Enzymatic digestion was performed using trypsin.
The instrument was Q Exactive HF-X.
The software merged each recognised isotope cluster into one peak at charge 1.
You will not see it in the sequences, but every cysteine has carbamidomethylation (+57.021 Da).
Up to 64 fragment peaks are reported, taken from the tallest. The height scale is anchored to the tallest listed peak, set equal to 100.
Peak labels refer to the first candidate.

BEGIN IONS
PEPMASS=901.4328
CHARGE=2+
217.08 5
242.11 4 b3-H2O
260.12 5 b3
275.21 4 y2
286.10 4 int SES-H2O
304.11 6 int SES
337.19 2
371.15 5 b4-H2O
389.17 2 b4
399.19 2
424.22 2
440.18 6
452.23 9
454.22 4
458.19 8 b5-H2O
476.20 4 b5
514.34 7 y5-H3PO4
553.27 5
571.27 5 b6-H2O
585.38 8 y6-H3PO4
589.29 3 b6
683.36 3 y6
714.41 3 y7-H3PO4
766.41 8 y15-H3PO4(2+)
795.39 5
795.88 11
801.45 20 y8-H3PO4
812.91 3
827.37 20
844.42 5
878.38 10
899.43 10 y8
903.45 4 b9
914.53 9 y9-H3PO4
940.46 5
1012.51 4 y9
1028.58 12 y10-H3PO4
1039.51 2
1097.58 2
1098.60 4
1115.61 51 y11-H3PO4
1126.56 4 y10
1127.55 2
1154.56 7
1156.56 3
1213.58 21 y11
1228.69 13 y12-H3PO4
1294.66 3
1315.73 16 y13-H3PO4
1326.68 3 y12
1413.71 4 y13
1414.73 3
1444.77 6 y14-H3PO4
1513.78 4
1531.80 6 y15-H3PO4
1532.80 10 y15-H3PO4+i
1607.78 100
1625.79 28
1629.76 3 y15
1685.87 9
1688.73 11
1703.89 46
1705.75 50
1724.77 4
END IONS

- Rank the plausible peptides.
    TASESISNLSEAGS(ph)IKK (very high)

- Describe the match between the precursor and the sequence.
  The mass error is +0.2 ppm, as the calculated m/z is 901.4326.